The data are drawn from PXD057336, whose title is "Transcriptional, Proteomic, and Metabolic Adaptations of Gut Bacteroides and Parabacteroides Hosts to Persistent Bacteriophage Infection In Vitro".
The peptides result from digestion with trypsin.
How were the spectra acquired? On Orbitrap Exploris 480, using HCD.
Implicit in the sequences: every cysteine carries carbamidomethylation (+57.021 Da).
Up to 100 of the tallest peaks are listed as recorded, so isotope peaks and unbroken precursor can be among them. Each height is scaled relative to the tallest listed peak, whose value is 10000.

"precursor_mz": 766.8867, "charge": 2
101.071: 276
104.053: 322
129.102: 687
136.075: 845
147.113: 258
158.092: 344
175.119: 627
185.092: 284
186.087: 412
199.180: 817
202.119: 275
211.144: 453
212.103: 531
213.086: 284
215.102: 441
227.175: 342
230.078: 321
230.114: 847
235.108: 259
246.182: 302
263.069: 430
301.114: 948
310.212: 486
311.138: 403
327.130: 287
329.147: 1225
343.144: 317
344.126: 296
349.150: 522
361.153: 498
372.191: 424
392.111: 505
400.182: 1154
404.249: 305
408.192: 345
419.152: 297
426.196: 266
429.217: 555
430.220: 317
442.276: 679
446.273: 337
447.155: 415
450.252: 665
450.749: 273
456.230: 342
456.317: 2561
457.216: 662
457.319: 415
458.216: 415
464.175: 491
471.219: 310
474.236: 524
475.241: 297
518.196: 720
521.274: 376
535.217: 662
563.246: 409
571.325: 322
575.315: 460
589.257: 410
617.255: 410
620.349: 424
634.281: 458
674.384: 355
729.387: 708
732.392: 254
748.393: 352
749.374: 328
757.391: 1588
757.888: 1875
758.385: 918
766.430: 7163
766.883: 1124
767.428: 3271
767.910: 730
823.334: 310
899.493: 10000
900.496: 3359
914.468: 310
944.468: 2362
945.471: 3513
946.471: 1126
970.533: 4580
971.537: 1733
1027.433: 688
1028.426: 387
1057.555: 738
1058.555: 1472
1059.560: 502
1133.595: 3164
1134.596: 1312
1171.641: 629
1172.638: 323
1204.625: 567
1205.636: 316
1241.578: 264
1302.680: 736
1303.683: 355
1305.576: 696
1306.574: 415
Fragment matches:
imm. Q 101.071
imm. Y 136.075
y1-NH3 158.092
y1 175.119
NA internal 186.087
b2 215.102
DN internal 230.078
AY internal 235.108
DNA internal 301.114
b3-H2O 311.138
b3 329.147
NAY internal 349.150
b4 400.182
y4 446.273
y8^2 450.252
y8^2 isotope 450.749
DNAY internal 464.175
b5 563.246
y5 575.315
b6-NH3 617.255
b6 634.281
y6 674.384
precursor-H2O^2 757.888
precursor-H2O^2 isotope 758.385
y8 899.493
y8 isotope 900.496
y9 970.533
y9 isotope 971.537
y10 1133.595
y10 isotope 1134.596
y11 1204.625
y11 isotope 1205.636
Possible sequences:
* VDNAYAPQVEASIR (99%)
PTMs: none | Elemental formula: C66H105N19O23 | Calculated monoisotopic mass: 1531.7631 Da | Mass error: -2.8 ppm | Intensity explained: 44% | From protein: dTDP-4-dehydrorhamnose 3,5-epimerase (rfbC, A0AAQ0LPM2) | Species: Bacteroides intestinalis | Observed mass: 1531.759 Da | Residues whose order the peaks leave open: V1-D2, P7-Q8, A11-I13